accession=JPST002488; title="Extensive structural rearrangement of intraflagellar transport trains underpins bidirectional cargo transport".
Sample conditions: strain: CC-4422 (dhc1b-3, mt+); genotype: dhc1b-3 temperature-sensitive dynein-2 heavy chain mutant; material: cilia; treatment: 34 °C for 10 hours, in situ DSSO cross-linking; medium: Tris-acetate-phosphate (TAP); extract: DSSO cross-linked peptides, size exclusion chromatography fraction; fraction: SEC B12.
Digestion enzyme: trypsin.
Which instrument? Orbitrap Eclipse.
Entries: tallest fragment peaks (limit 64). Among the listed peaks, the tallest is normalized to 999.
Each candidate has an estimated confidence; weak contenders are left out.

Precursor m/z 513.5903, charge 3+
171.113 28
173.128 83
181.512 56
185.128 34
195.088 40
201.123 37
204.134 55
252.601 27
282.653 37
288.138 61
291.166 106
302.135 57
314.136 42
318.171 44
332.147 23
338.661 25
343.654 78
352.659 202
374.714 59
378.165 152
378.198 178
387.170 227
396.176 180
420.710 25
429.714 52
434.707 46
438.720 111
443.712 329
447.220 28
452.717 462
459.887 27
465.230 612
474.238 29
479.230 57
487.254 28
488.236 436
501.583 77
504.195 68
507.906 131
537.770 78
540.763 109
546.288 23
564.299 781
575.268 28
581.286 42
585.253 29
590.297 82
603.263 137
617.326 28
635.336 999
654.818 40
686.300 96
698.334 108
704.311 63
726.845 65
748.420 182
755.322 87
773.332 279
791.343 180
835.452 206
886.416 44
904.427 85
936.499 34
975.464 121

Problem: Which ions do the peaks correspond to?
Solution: y2 +GK = 204.134, y3 +S = 291.166, y4 +S = 378.198, y5 +S = 465.230, y6 +V = 564.299, y6 2+ = 282.653, y7 +A = 635.336, y7 2+ = 318.171, y8 +L = 748.420, y8 2+ = 374.714, y9 +S = 835.452, y10 +T = 936.499, b2 +GH = 195.088, b3 +H = 332.147, b5 +GD = 504.195, b5 2+ = 252.601, b6 +V = 603.263, b6 2+ = 302.135, b7 +T = 704.311, b7 2+ = 352.659, b8 +S = 791.343, b8 2+ = 396.176, b9 +L = 904.427, b9 2+ = 452.717, b10 +A = 975.464, b10 2+ = 488.236, b11 2+ +V = 537.770, b12 2+ +S = 581.286, y5-H2O = 447.220, y6-H2O = 546.288, y7-H2O = 617.326, b3-H2O = 314.136, b6-H2O = 585.253, b7-H2O = 686.300, b7-H2O 2+ = 343.654, b8-H2O = 773.332, b8-H2O 2+ = 387.170, b9-H2O = 886.416, b9-H2O 2+ = 443.712, b10-H2O 2+ = 479.230, a6 = 575.268, int. AV = 171.113, int. VT-CO = 173.128, int. LA = 185.128, int. VT = 201.123

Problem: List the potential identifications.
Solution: GHHGDVTSLAVSSSGK [near certain, 99%]